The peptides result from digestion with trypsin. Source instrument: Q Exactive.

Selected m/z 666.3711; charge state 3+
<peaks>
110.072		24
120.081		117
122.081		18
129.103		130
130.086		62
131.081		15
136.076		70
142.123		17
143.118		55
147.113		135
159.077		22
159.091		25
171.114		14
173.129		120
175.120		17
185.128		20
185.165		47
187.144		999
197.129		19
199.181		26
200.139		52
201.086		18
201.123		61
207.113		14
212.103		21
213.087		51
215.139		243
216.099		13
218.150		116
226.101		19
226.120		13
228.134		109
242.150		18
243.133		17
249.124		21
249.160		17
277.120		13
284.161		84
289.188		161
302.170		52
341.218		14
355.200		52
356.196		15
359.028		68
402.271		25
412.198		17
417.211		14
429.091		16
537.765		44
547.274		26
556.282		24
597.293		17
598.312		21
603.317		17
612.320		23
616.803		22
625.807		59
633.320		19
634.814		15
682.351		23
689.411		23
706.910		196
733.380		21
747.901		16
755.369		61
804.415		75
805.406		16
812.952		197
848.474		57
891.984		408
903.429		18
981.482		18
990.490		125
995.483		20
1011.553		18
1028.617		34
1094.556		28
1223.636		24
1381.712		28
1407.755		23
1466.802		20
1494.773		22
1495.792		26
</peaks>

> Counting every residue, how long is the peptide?
The peptide has 19 residues.

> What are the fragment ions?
{"129.103": "y1-H2O", "130.086": "y1-NH3", "131.081": "int SA-CO", "147.113": "y1", "159.077": "int SA", "185.128": "int IA", "187.144": "a2", "197.129": "b2-H2O", "200.139": "y2-H2O", "201.123": "y2-NH3", "213.087": "int PD", "215.139": "b2", "218.150": "y2", "243.133": "int EI", "284.161": "b3-H2O", "289.188": "y3", "302.170": "b3", "355.200": "b4-H2O", "402.271": "y4", "598.312": "b11(2+)", "689.411": "y7", "706.910": "y13(2+)", "812.952": "y15(2+)", "848.474": "y16(2+)", "891.984": "y17(2+)", "1028.617": "y10"}

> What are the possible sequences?
TLSAPDLRDPEISSLIAAK - 0.99